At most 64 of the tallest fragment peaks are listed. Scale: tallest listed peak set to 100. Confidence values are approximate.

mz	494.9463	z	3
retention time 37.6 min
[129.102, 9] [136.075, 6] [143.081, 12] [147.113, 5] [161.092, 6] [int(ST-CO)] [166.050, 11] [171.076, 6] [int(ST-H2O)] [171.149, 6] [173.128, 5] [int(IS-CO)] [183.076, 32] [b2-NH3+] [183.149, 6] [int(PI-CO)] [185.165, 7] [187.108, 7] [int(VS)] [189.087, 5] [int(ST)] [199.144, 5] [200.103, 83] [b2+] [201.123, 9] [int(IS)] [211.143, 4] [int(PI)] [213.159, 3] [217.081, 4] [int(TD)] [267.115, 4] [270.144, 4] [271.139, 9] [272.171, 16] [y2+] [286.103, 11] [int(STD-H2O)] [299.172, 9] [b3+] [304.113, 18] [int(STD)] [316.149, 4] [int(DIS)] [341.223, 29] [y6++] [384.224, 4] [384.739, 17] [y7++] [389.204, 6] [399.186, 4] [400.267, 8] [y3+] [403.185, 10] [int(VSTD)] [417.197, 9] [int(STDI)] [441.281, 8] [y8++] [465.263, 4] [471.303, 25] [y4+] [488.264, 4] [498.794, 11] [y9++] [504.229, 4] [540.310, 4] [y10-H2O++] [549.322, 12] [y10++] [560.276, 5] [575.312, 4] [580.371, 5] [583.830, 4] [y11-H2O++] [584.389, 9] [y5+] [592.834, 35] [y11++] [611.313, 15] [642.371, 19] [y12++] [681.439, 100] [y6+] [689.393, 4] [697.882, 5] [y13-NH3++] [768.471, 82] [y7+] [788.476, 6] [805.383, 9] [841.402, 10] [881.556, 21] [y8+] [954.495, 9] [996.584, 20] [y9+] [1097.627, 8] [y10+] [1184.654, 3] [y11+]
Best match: AQVSTDISPIAKPR (99%)
PTMs: none
Chemical formula: C64H111N19O21
Precursor mass error: -2.1 ppm
Explained intensity: 79%
Bonds covered: 11 of 13
Measured neutral mass: 1481.817 Da

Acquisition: Digest: trypsin. The instrument was Q Exactive, and the fragmentation method was HCD.